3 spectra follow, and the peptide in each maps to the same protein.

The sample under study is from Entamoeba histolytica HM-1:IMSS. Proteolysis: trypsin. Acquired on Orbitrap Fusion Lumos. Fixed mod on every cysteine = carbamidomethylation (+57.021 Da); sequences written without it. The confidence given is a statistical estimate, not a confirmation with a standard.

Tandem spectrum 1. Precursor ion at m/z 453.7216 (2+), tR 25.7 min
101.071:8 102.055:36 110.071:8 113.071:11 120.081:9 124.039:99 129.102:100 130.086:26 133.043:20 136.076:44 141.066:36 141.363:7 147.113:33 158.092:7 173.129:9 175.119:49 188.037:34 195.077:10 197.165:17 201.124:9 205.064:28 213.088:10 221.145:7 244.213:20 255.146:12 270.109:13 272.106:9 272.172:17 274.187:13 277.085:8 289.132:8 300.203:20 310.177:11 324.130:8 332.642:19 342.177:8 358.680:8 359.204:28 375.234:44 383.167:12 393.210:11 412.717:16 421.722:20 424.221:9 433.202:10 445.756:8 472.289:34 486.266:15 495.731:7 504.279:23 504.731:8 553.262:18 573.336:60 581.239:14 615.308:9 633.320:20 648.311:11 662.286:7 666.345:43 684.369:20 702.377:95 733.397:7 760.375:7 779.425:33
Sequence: GM(ox)ETLSPR
Probability: 0.99
Assigned peaks:
mz,ion
702.377,y6
573.336,y5
175.119,y1
141.066,b2-CH4SO
102.055,E immonium
472.289,y4
205.064,b2
359.204,y3
421.722,p-CH4SO++
684.369,y6-H2O
272.172,y2
270.109,b3-CH4SO
255.146,y2-NH3
342.177,y3-NH3
158.092,y1-NH3
Probably co-isolated: KIIENYK (2+), giving y1 147.113, y2 310.177, y3 424.221, y4 553.262, y5 666.345, y6 779.425

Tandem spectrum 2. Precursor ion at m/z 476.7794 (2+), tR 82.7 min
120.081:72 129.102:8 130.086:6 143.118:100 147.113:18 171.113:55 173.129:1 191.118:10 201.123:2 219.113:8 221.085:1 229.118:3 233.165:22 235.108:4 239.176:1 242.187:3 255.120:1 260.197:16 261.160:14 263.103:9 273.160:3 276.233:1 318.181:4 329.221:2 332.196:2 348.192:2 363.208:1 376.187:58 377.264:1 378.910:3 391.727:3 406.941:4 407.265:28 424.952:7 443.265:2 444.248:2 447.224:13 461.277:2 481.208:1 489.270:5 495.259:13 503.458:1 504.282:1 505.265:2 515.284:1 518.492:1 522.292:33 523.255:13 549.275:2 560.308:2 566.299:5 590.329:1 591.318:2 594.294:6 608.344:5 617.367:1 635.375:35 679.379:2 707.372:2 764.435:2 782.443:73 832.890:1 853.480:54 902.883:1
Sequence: VAFLDFLK
Probability: 0.99
Assigned peaks:
mz,ion
143.118,a2
782.443,y6
120.081,F immonium
376.187,int(FLD)
171.113,b2
853.480,y7
635.375,y5
522.292,y4
407.265,y3
233.165,int(FL-CO)
147.113,y1
260.197,y2
261.160,int(FL)
447.224,int(AFLD)
523.255,int(FLDF)
191.118,int(AF-CO)
263.103,int(DF)
129.102,y1-H2O
219.113,int(AF)
130.086,y1-NH3
489.270,int(LDFL)
318.181,b3
235.108,int(DF-CO)
391.727,y6++
242.187,y2-H2O
229.118,int(LD)
332.196,int(AFL)
764.435,y6-H2O
505.265,y4-NH3
201.123,int(LD-CO)
504.282,y4-H2O
617.367,y5-H2O

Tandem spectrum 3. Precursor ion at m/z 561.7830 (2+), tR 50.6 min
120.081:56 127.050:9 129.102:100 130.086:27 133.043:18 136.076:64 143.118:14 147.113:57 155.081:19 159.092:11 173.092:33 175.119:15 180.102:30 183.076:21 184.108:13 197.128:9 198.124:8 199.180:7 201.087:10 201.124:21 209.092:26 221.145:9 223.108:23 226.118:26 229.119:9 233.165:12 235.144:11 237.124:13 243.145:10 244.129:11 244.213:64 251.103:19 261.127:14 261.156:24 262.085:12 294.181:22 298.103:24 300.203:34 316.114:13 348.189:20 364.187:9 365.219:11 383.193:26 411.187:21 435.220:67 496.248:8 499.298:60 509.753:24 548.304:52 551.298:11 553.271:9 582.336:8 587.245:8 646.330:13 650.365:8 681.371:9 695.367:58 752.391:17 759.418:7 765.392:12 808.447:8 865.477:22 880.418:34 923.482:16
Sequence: NKDDVWAFK
Probability: 0.99
Assigned peaks:
mz,ion
129.102,y1-H2O
147.113,y1
120.081,F immonium
880.418,y7
130.086,y1-NH3
226.118,b2-NH3
294.181,y2
348.189,y3-NH3
765.392,y6
365.219,y3
159.092,W immonium
551.298,y4
243.145,b2
553.271,p-NH3++
496.248,y8-NH3++
650.365,y5

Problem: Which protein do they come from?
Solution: Protein kinase, putative (EHI_158590, C4M7G3).

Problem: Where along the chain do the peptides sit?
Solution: NKDDVWAFK (367-375), VAFLDFLK (424-431), GMETLSPR (608-615).

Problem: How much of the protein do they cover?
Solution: They cover 25 of 675 residues (4%).